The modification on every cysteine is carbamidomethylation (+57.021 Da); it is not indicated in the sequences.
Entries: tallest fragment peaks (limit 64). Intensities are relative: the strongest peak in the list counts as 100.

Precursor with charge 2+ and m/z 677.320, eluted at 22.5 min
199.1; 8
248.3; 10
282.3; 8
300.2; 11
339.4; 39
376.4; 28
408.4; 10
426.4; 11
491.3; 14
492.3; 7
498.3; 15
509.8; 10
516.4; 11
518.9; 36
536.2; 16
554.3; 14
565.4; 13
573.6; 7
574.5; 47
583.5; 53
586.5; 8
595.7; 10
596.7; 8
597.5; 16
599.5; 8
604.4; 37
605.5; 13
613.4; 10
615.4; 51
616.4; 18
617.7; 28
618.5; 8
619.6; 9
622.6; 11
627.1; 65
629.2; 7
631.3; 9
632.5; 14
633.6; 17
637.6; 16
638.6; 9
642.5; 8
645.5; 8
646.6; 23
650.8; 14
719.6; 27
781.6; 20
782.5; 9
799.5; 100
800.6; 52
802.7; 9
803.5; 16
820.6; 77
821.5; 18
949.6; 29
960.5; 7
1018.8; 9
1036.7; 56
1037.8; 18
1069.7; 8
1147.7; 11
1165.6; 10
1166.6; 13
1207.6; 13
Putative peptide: TSESETDLDKTK
Reliability: very high, 99%
PTMs: none
Explained intensity: 46%
Bond coverage: 10 of 11
Source protein: LP18708p (nocte, Q9W2U7)
Marked peaks: 248.3 is y2, 300.2 is b3-H2O, 376.4 is y3, 491.3 is y4, 516.4 is b5-H2O, 518.9 is y9(2+), 574.5 is y10-H2O(2+), 583.5 is y10(2+), 586.5 is y5-H2O, 604.4 is y5 or b11(2+), 627.1 is y11(2+), 719.6 is y6, 803.5 is y7-NH3, 820.6 is y7, 821.5 is y7 isotope, 949.6 is y8, 960.5 is b9-H2O, 1036.7 is y9, 1037.8 is y9 isotope, 1165.6 is y10, 1207.6 is b11

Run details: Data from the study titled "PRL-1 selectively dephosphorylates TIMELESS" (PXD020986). Organism of origin: Drosophila melanogaster. The enzyme used for digestion was trypsin. Which instrument and fragmentation? LTQ Orbitrap Elite and CID. Low-resolution MS/MS; allow 0.5 m/z on fragment masses.